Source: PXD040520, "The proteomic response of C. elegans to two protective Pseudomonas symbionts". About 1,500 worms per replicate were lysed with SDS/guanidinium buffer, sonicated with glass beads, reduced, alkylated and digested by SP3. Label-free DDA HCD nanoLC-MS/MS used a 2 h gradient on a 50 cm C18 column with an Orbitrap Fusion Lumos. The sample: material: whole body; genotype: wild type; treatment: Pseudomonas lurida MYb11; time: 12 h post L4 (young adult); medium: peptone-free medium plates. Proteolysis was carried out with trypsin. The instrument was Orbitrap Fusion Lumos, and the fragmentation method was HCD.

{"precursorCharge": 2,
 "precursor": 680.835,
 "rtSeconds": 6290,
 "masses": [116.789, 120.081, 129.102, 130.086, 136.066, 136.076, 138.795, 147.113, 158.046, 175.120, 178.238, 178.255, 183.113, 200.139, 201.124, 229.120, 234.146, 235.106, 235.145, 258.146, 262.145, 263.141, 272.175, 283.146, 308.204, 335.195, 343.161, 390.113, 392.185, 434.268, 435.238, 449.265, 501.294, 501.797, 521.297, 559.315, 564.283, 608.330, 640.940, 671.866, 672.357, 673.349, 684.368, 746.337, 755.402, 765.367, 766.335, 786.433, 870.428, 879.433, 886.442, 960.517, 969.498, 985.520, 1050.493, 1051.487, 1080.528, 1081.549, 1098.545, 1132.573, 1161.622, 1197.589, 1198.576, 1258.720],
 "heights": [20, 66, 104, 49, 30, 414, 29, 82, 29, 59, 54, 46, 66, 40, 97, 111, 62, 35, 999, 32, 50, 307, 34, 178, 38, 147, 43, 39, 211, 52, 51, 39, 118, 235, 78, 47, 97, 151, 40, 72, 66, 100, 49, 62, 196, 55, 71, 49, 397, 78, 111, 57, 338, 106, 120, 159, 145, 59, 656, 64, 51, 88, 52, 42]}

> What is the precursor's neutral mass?
It comes to 1359.655 Da, via (m/z − 1.00728) × 2.

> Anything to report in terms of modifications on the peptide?
No.

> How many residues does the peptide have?
Residue count: 12.

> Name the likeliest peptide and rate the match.
YVEVDFSSVTSK (0.99)

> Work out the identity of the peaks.
mz,ion
147.113,y1
234.146,y2
335.195,y3
434.268,y4
521.297,y5
608.330,y6
755.402,y7
870.428,y8
969.498,y9
1098.545,y10
263.141,b2
392.185,b3
129.102,y1-H2O
130.086,y1-NH3
1080.528,y10-H2O
235.145,a2
183.113,int VT-H2O
201.124,int VT
229.120,int VE
120.081,imm(F)
136.076,imm(Y)

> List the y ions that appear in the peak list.
y1, y2, y3, y4, y5, y6, y7, y8, y9 and y10.

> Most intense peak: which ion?
The peak at m/z 235.145 is the ion a2, which here means the first 2 residues (YV), charge 1+, minus CO.

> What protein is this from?
Leucine carboxyl methyltransferase 1 (lcmt-1, P46554), residues 127 to 138.

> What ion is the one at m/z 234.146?
The peak at m/z 234.146 belongs to y2, i.e. the last 2 residues (SK), charge 1+.